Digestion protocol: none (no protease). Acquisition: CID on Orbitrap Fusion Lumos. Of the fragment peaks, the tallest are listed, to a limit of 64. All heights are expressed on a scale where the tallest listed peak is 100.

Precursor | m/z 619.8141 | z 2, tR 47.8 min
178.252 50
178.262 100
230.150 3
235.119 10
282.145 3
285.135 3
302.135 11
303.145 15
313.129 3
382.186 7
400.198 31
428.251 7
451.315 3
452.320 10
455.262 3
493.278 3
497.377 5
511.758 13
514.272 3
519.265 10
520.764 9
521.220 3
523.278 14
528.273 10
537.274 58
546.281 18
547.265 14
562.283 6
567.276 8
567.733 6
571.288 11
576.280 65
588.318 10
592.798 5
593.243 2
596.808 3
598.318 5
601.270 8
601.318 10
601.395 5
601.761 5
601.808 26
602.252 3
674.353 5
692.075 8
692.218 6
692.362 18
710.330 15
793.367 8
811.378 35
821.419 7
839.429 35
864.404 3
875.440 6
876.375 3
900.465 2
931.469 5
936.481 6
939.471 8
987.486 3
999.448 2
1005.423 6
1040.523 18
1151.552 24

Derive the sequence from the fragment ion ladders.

With a charge of 2+, the precursor at m/z 619.8141 amounts to 1237.614 Da as a neutral molecule.

Here is the y series, read from the C-terminus and starting from water plus a proton (19.018):
y2 303.145: +284.127 = tentatively F + H, order unknown
y3 400.198: +97.053 = P
y4 547.265: +147.067 = F
y5 710.330: +163.065 = Y
y6 811.378: +101.048 = T
y7 939.471: +128.093 = K
y8 1040.523: +101.052 = T
Mass difference, last y ion to MH+: 198.10 = tentatively P + T, order unknown

Take a proton (1.007) as the start and read the b series from the N-terminus:
b(n) 428.251: +427.244 = a gap, left open
b(n) 692.362: +264.111 = tentatively T + Y, order unknown
b(n) 839.429: +147.067 = F
b(n) 936.481: +97.052 = P
MH+ less water exceeds the last b ion by 284.13, corresponding to tentatively F + H, order unknown

Together the steps give {198.10}TKTYFP{284.127}, with each open stretch written as its mass.

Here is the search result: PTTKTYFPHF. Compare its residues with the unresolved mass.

198.10 = PT (calculated 198.100)
284.127 = HF (calculated 284.127)
Total: 1237.613 Da calculated, 1237.614 Da from the precursor.

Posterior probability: 0.99
Matched peaks: 230.150: internal-TK, 235.119: internal-PH, 282.145: b3-H2O, 285.135: y2-H2O, 303.145: y2, 382.186: y3-H2O, 400.198: y3, 428.251: b4, 511.758: y8-H2O^2, 520.764: y8^2, 528.273: b9-H2O^2, 537.274: b9^2, 547.265: y4, 562.283: y9-H2O^2, 571.288: y9^2, 674.353: b6-H2O, 692.362: b6, 710.330: y5, 793.367: y6-H2O, 811.378: y6, 821.419: b7-H2O, 839.429: b7, 936.481: b8, 939.471: y7, 1040.523: y8